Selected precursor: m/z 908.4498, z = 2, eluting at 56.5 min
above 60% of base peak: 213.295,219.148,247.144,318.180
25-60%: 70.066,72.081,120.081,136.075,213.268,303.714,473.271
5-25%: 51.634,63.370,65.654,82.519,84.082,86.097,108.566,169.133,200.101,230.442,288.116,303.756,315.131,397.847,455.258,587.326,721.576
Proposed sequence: VFAAGDSATVFYNPTQK
Match probability: 80%
Other possibilities: another sequence or form 20%
Neutral mass: 1814.885 Da
Identified fragments: 473.271 -> y4+; 587.326 -> y5+ +N; 247.144 -> b2+ +VF; 318.180 -> b3+ +A; 455.258 -> y4-H2O+; 219.148 -> a2+; 200.101 -> AAG internal; 315.131 -> AAGD internal; 70.066 -> immonium P; 72.081 -> immonium V; 84.082 -> immonium K-NH3; 120.081 -> immonium F; 136.075 -> immonium Y

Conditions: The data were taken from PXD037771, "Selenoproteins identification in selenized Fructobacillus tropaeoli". The specimen is from Fructobacillus tropaeoli. The sample: strain: CRL 2034; material: cell-free extract; medium: MRSf; time: 24 h growth; extract: size-exclusion chromatography selenium peak fraction, trypsin digest. The protease used was trypsin. Acquired on Q Exactive HF with HCD.